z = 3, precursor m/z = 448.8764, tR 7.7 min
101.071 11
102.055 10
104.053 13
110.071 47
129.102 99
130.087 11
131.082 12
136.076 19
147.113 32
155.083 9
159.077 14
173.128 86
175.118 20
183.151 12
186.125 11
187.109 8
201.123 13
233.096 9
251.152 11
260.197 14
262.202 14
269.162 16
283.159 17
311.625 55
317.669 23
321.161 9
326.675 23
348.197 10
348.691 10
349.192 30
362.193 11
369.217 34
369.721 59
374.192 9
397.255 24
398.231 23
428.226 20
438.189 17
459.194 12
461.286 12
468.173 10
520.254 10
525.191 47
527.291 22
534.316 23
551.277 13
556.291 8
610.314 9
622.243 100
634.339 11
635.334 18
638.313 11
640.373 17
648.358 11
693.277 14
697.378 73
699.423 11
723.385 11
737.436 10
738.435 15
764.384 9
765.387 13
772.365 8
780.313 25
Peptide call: GKEIHSAPGCSCR - 99%
Molecular formula: C53H89N19O18S2
Calculated mass: 1343.6074 Da
Matched intensity: 31%
Cleavages seen: 8 of 12
Organism: Akkermansia muciniphila
Measured neutral mass: 1343.607 Da
Stretches of unproven order: G1-K2, E3-I4, C10-C12
Marked peaks:
101.071 11 ?
102.055 10 Imm-E
104.053 13 ?
110.071 47 Imm-H
129.102 99 ?
130.087 11 ?
131.082 12 ?
136.076 19 ?
147.113 32 ?
155.083 9 ?
159.077 14 ?
173.128 86 ?
175.118 20 y_1
183.151 12 ?
186.125 11 b_2
187.109 8 ?
201.123 13 ?
233.096 9 ?
251.152 11 ?
260.197 14 ?
262.202 14 ?
269.162 16 ?
283.159 17 b_5^2+
311.625 55 y_6^2+
317.669 23 b_6-18^2+
321.161 9 ?
326.675 23 b_6^2+
348.197 10 ?
348.691 10 ?
349.192 30 ?
362.193 11 b_7^2+
369.217 34 ?
369.721 59 ?
374.192 9 ?
397.255 24 ?
398.231 23 ?
428.226 20 ?
438.189 17 ?
459.194 12 y_9^2+
461.286 12 ?
468.173 10 y_4
520.254 10 ?
525.191 47 y_5
527.291 22 ?
534.316 23 ?
551.277 13 ?
556.291 8 ?
610.314 9 ?
622.243 100 y_6
634.339 11 ?
635.334 18 ?
638.313 11 ?
640.373 17 ?
648.358 11 ?
693.277 14 y_7
697.378 73 ?
699.423 11 ?
723.385 11 b_7
737.436 10 ?
738.435 15 ?
764.384 9 ?
765.387 13 ?
772.365 8 ?
780.313 25 y_8

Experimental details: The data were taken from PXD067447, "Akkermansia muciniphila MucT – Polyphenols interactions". The analysed material came from Akkermansia muciniphila ATCC BAA-835. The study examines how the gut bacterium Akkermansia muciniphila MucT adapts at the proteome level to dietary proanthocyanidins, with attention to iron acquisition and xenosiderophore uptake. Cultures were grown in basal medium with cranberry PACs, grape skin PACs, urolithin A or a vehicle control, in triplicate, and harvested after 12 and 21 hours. Sample conditions: strain: MucT (ATCC BAA-835); material: cells; medium: basal medium; treatment: vehicle control; time: 12 h. The proteins underwent trypsin digestion. Acquisition details: instrument Orbitrap Exploris 480, fragmentation HCD.